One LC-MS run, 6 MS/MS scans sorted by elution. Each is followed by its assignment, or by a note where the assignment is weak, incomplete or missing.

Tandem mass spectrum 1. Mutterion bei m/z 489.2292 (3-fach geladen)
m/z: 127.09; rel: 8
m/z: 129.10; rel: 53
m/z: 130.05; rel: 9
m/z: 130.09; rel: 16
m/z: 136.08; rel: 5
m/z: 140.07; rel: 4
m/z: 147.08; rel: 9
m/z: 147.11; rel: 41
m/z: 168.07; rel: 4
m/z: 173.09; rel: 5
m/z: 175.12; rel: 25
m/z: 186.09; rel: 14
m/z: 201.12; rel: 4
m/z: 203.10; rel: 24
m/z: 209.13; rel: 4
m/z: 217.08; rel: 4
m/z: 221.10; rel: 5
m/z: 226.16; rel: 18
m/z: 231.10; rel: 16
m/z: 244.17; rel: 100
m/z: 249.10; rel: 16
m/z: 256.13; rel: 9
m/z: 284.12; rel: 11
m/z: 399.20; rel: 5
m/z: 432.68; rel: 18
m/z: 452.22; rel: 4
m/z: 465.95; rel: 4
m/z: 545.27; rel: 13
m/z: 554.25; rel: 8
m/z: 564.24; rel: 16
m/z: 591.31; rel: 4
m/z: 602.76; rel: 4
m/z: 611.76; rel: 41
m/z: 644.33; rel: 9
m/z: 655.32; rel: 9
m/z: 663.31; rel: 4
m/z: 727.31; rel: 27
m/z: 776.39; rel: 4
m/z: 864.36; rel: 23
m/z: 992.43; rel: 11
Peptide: TQ[+0.9840]QHYYERDPK
Certainty: high
Share of listed intensity explained: 58%
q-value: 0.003
Residues the ladder does not order: T1-Q2, Q3-Y6, E7-R8
Fragment assignments:
y1-H2O	129.10
y1-NH3	130.09
immonium Y	136.08
y1	147.11
a2	203.10
y2-H2O	226.16
b2	231.10
y2	244.17
b8^2	554.25
int YERD	564.24
b9-H2O^2	602.76
b9^2	611.76
y5	644.33

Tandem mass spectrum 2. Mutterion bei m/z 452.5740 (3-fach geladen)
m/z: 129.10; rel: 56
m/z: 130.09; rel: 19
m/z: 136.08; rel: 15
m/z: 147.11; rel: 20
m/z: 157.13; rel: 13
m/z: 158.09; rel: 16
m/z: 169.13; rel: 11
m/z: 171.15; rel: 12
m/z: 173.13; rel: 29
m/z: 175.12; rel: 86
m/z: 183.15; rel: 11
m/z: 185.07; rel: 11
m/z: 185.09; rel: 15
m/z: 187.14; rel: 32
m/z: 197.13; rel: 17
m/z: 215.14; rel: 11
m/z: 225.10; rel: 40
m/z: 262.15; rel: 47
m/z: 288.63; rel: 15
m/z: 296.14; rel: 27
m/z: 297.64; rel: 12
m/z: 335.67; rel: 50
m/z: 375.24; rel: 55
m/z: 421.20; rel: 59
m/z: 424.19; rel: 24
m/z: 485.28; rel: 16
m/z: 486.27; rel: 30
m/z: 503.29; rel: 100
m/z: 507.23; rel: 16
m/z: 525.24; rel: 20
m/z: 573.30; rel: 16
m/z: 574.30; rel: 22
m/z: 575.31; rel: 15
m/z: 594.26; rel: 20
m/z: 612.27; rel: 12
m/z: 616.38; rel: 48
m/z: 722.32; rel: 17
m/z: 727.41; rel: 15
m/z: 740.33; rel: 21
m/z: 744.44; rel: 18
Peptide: SHAQTSQIQSIR
Certainty: very high
Share of listed intensity explained: 54%
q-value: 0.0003
Termini: one end was not made by the enzyme
Residues the ladder does not order: S1-H2, S10-I11
Fragment assignments:
y1-NH3	158.09
y1	175.12
b2	225.10
b3	296.14
b6-H2O^2	297.64
y3	375.24
b4	424.19
y4-H2O	485.28
y4-NH3	486.27
y4	503.29
b5-H2O	507.23
b5	525.24
b6-H2O	594.26
b6	612.27
y5	616.38
b7-H2O	722.32
y6-NH3	727.41
b7	740.33
y6	744.44

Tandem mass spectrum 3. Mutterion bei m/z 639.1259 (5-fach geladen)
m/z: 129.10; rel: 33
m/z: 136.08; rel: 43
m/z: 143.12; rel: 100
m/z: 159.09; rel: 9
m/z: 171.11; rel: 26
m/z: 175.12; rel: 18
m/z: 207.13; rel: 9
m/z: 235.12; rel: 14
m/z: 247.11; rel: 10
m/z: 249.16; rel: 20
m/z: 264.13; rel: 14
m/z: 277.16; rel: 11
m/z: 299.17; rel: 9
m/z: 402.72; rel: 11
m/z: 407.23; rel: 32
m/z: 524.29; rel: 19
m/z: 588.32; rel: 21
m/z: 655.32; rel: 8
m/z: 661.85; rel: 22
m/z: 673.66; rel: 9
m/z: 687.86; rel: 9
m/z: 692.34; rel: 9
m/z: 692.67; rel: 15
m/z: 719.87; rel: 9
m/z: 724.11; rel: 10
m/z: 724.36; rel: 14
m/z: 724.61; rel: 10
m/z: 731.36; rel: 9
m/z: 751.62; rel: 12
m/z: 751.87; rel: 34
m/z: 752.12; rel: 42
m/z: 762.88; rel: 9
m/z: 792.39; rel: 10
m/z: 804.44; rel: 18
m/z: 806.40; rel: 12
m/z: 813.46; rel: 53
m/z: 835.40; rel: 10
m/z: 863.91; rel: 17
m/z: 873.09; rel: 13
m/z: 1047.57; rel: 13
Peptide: GLQYLLEK[+57.0215]GDYKDSSDFGAPHPQVQSVR
Certainty: very low
Competing matches: GLQYLLEKGDYK[+57.0215]DSSDFGAPHPQVQSVR, very low; GLQYLLEKGD[+57.0215]YKDSSDFGAPHPQVQSVR, very low; GLQYLLE[+57.0215]KGDYKDSSDFGAPHPQVQSVR, very low
Fragment assignments, assuming the first:
immonium Y	136.08
a2	143.12
b2	171.11
y1	175.12
int PH-CO	207.13
int PH	235.12
int YL-CO	249.16
int YL	277.16
b3	299.17
y7^2	407.23
y9^2	524.29
y11^2	588.32
y12^2	661.85
y14^2	762.88
y21^3	792.39
y15^2	806.40
y7	813.46
y22^3	835.40
y16^2	863.91
y23^3	873.09
y9	1047.57

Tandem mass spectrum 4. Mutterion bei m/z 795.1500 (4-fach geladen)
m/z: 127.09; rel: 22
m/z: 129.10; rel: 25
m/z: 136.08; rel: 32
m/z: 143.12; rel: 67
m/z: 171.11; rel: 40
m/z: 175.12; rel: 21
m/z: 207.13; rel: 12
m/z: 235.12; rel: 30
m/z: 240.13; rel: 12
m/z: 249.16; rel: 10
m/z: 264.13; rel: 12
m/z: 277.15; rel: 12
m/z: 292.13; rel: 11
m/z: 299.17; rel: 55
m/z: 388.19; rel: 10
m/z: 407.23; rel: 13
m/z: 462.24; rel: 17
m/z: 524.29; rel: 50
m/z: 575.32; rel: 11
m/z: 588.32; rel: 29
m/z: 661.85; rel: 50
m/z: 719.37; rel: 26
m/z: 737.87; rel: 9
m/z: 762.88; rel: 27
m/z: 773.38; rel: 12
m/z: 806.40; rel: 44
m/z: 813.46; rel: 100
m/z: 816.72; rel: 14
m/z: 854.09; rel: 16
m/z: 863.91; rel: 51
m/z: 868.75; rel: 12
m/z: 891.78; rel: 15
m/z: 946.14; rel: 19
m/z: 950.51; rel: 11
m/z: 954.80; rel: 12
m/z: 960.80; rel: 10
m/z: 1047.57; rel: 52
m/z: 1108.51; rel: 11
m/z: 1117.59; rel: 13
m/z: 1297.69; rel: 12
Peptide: GLQYLLEKGDYK[+43.0058]DSSDFGAPHPQVQSVR
Certainty: high
Share of listed intensity explained: 80%
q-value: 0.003
Residues the ladder does not order: G1-L2, L6-D10, Y11-K12, G18-A19, P22-V27
Fragment assignments:
immonium Y	136.08
a2	143.12
b2	171.11
y1	175.12
int PH-CO	207.13
int PH	235.12
int YL-CO	249.16
int QY-CO	264.13
int YL	277.15
int QY	292.13
b3	299.17
y7^2	407.23
b4	462.24
y9^2	524.29
b5	575.32
y11^2	588.32
y12^2	661.85
y13^2	719.37
y14^2	762.88
y15^2	806.40
y7	813.46
y16^2	863.91
y8	950.51
y9	1047.57
y20-NH3^2	1108.51
b10	1117.59

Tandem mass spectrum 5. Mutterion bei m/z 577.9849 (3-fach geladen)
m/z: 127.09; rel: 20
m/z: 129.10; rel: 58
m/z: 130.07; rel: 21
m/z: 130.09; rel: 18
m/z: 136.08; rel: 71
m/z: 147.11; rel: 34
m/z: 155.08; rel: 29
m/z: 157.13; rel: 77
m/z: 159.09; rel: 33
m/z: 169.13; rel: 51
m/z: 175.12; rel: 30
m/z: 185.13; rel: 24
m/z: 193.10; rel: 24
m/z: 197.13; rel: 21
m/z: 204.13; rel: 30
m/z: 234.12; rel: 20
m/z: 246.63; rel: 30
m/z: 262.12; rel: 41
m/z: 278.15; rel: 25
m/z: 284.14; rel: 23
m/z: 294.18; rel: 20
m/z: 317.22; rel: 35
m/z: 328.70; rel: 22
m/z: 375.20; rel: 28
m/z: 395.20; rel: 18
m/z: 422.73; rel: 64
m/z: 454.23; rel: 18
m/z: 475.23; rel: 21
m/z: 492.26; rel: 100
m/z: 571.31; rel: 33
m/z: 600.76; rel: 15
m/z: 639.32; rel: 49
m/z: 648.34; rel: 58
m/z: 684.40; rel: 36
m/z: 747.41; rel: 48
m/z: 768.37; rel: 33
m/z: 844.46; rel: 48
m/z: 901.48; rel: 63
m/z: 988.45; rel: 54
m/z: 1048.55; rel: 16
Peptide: IAKEEIFGPVQ[+0.9840]QIMK
Certainty: moderate
Competing matches: IAKEEIFGPVQQ[+0.9840]IMK, very low
Fragment assignments, assuming the first:
y1-H2O	129.10
y1-NH3	130.09
y1	147.11
a2	157.13
b2	185.13
y2	278.15
y7^2	422.73
int PVQ[+0.9840]Q	454.23
b5	571.31
y5	648.34
b6	684.40
y6	747.41
y7	844.46
y8	901.48
y9	1048.55

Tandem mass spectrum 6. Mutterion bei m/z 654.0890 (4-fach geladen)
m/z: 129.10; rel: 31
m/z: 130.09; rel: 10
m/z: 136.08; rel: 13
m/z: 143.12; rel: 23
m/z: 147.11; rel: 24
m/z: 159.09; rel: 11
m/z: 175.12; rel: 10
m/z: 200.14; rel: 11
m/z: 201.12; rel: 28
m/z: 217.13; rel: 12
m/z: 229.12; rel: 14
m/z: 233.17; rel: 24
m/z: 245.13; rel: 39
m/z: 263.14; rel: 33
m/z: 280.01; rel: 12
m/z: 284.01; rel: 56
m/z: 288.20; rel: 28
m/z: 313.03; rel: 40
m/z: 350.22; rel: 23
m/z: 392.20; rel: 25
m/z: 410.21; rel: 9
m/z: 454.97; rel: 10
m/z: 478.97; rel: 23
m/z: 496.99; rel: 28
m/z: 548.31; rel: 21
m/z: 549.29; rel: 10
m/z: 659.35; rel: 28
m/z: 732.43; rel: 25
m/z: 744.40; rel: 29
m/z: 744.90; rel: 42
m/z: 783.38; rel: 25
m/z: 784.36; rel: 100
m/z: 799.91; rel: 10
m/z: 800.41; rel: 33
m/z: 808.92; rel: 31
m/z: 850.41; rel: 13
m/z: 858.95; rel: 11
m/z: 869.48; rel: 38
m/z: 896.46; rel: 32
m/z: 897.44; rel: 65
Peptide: VIHDN[+0.9840]FGIVEGLM[+15.9949]TTVHAITATQK via the M+1 peak
Certainty: high
Share of listed intensity explained: 53%
Residues the ladder does not order: V1-H3, D4-G7, G11-L12, M13-V16, A18-I19, T20-Q23
Fragment assignments:
y1-H2O	129.10
y1-NH3	130.09
y1	147.11
int TV	201.12
int VE	229.12
b3	350.22
y5	548.31
y12^2	659.35
y7	732.43
y14^2	744.40
y14^2+i	744.90
b7	784.36
y15-H2O^2	799.91
y15-NH3^2	800.41
y15^2	808.92
y8	869.48
b8	897.44

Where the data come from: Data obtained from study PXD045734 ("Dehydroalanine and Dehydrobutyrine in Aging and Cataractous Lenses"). The biological material was derived from Homo sapiens. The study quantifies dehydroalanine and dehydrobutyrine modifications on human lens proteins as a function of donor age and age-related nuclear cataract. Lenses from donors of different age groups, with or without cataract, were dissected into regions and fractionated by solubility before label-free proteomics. Conditions of this sample: material: lens fiber cells; extract: urea-insoluble fraction; lens region: cortex. Cleavage enzyme: trypsin. Fragmentation was carried out by HCD, with Q Exactive as the instrument.